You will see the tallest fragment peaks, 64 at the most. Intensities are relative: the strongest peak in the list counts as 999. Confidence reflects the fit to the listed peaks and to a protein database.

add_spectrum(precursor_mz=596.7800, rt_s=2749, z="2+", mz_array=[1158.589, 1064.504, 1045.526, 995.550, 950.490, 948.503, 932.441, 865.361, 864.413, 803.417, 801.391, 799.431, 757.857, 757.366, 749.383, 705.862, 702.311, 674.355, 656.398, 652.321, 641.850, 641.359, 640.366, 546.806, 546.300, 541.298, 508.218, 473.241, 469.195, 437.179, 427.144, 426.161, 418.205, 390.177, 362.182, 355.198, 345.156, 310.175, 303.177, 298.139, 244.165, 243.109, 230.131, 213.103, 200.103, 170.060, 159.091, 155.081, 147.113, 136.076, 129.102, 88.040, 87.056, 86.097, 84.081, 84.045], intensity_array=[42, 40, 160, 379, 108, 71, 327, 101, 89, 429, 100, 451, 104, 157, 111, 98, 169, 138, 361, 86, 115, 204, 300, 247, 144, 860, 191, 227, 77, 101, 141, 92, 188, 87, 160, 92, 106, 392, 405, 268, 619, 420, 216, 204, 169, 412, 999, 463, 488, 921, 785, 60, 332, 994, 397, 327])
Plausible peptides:
1. QAEDYLYYK - 99%
Mods: none
Elemental formula: C56H77N11O18
Calculated mass: 1191.5448 Da
Share of listed intensity explained: 34%
Bonds covered: 6 of 8
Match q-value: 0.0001
Species: Mus musculus
Residues whose order the peaks leave open: Q1-A2, Y5-L6
Marked peaks: imm(E-H2O) 84.045 | imm(K-NH3) 84.081 | imm(L/I) 86.097 | imm(D) 88.040 | y1-H2O 129.102 | imm(Y) 136.076 | y1 147.113 | b2 200.103 | y2 310.175 | b4-H2O 426.161 | b4-NH3 427.144 | y3 473.241 | b6-H2O 702.311 | y5 749.383 | y6 864.413
Likely co-fragmented peptide: WAQEDLLEEQKDGAR, 3+, precursor 596.62. Ions: y3 303.177 | y4 418.205 | y5 546.300 | y6 674.355 | y8 932.441 | y9 1045.526

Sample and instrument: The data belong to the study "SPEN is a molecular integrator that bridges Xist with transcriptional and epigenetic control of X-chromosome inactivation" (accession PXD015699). The sample originates from Mus musculus. Sample details: material: nuclear extract; extract: GFP-trap immunoprecipitate. Digestion enzyme: trypsin. Data were collected with HCD fragmentation on Q Exactive HF-X.